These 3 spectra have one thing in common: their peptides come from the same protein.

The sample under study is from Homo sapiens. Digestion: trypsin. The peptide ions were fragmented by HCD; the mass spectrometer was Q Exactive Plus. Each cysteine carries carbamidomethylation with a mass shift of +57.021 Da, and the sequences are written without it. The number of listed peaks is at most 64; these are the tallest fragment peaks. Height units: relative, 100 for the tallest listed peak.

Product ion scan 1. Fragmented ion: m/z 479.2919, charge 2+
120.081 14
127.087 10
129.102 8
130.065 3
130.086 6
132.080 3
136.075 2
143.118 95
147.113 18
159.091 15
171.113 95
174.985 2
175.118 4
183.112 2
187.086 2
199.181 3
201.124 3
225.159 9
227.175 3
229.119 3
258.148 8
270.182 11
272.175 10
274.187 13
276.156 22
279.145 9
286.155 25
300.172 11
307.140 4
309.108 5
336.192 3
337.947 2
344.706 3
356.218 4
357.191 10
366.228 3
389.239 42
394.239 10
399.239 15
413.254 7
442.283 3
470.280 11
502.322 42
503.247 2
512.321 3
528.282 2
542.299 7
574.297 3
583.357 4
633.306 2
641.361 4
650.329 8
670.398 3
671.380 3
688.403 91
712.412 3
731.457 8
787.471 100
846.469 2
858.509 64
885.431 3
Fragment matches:
mz,ion
147.113,y1+
276.156,y2+
389.239,y3+
502.322,y4+
688.403,y5+
344.706,y5++
787.471,y6+
394.239,y6++
858.509,y7+
171.113,b2+
270.182,b3+
129.102,y1-H2O+
130.086,y1-NH3+
258.148,y2-H2O+
670.398,y5-H2O+
671.380,y5-NH3+
336.192,y5-NH3++
143.118,a2+
199.181,int(IL-CO)
227.175,int(IL)
272.175,int(WI-CO)
286.155,int(VW)
300.172,int(WI)
356.218,int(ILE)
357.191,int(AVW)
399.239,int(VWI)
413.254,int(WIL)
470.280,int(AVWI)
512.321,int(VWIL)
542.299,int(WILE)
159.091,immonium W
ID: VAVWILEK (99%)

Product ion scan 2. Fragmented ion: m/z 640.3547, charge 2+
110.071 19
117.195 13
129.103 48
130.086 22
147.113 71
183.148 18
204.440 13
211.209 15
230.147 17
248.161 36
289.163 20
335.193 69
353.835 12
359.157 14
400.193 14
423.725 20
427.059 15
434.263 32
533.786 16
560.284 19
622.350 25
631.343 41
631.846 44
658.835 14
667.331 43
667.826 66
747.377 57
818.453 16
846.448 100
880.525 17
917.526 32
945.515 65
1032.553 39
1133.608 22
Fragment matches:
mz,ion
147.113,y1+
248.161,y2+
335.193,y3+
434.263,y4+
880.525,y8+
400.193,b3+
747.377,b6+
846.448,b7+
423.725,b7++
945.515,b8+
1032.553,b9+
1133.608,b10+
129.103,y1-H2O+
130.086,y1-NH3+
230.147,y2-H2O+
818.453,a7+
917.526,a8+
631.343,precursor-H2O++
631.846,precursor-NH3++
ID: RQDFSLVVSTK (99%)

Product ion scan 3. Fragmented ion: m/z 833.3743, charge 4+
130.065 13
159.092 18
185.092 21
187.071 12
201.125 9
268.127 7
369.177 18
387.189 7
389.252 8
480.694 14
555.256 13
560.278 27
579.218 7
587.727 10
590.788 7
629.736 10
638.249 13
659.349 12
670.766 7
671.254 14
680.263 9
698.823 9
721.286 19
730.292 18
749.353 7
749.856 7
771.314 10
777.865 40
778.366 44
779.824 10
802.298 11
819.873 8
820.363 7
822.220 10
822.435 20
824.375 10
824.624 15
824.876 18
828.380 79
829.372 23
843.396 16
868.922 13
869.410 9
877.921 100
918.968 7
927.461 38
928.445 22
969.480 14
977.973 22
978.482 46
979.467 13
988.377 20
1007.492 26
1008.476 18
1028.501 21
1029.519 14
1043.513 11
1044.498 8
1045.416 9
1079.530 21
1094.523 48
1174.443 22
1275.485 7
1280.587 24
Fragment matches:
mz,ion
389.252,y3+
843.396,y7+
1043.513,y9+
590.788,y10++
698.823,y12++
749.353,y13++
777.865,y14++
828.380,y15++
877.921,y16++
927.461,y17++
977.973,y18++
1028.501,y19++
802.298,b7+
988.377,b8+
1174.443,b10+
587.727,b10++
1275.485,b11+
638.249,b11++
819.873,y15-NH3++
868.922,y16-H2O++
869.410,y16-NH3++
579.218,b10-NH3++
629.736,b11-NH3++
680.263,b12-NH3++
730.292,b13-H2O++
779.824,b14-H2O++
829.372,b15-H2O++
187.071,int(GE)
201.125,int(TV)
159.092,immonium W
749.856,y13++ iso1
778.366,y14++ iso1
978.482,y18++ iso1
ID: GDERDDNWGETTTVVTGTSEHSISHDDLTR (99%)

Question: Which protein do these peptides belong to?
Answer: Vang-like protein 2 (VANGL2, Q9ULK5).

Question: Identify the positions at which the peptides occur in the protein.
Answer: GDERDDNWGETTTVVTGTSEHSISHDDLTR (61-90), VAVWILEK (271-278), RQDFSLVVSTK (482-492).

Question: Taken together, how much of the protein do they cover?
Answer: The covered part amounts to 49 of 521 residues (9%).